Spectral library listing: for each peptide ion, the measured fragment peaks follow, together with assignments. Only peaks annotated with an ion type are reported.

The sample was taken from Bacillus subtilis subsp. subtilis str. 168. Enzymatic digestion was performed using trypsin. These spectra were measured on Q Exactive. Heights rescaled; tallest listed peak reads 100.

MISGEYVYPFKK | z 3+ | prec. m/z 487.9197
<peaks>
mz=101.108; ab=2; ann=Imm-K
mz=102.055; ab=9; ann=Imm-E
mz=104.053; ab=15; ann=Imm-M
mz=117.067; ab=2; ann=int(SG-28)
mz=120.081; ab=18; ann=Imm-F
mz=129.102; ab=61; ann=y1-18
mz=130.086; ab=13; ann=y1-17
mz=136.076; ab=100; ann=Imm-Y
mz=145.061; ab=10; ann=int(SG)
mz=147.113; ab=18; ann=y1
mz=159.077; ab=2; ann=int(GE-28)
mz=187.071; ab=2; ann=int(GE)
mz=201.124; ab=4; ann=int(IS)
mz=217.137; ab=51; ann=a2
mz=245.130; ab=10; ann=b2
mz=274.104; ab=12; ann=int(SGE)
mz=275.208; ab=8; ann=y2
mz=276.171; ab=5; ann=int(FK)
mz=293.113; ab=4; ann=int(EY)
mz=332.166; ab=2; ann=b3
mz=373.223; ab=5; ann=int(PFK)
mz=422.270; ab=2; ann=y3
mz=437.168; ab=6; ann=int(SGEY)
mz=519.331; ab=29; ann=y4
mz=682.398; ab=18; ann=y5
mz=781.461; ab=11; ann=y6
mz=944.531; ab=7; ann=y7
mz=1130.585; ab=2; ann=y9
</peaks>
Conf.: secure

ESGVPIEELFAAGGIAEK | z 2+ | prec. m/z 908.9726
<peaks>
mz=102.056; ab=8; ann=a1
mz=120.081; ab=100; ann=Imm-F
mz=129.103; ab=39; ann=y1-18
mz=130.087; ab=6; ann=y1-17
mz=147.113; ab=16; ann=y1
mz=199.071; ab=4; ann=b2-18
mz=217.083; ab=7; ann=b2
mz=256.092; ab=22; ann=b3-18
mz=274.104; ab=43; ann=b3
mz=340.188; ab=28; ann=int(PIE)
mz=345.178; ab=30; ann=a4
mz=347.193; ab=12; ann=y3
mz=355.161; ab=4; ann=b4-18
mz=367.235; ab=11; ann=int(GVPI)
mz=373.175; ab=7; ann=b4
mz=390.204; ab=11; ann=int(ELF)
mz=439.255; ab=9; ann=int(VPIE)
mz=517.298; ab=4; ann=y5
mz=574.319; ab=17; ann=y6
mz=582.316; ab=10; ann=int(PIEEL)
mz=645.355; ab=15; ann=y7
mz=716.393; ab=11; ann=y8
mz=863.454; ab=17; ann=y9
mz=976.544; ab=10; ann=y10
mz=1105.586; ab=5; ann=y11
mz=1234.619; ab=23; ann=y12
mz=1444.768; ab=76; ann=y14
</peaks>
Conf.: secure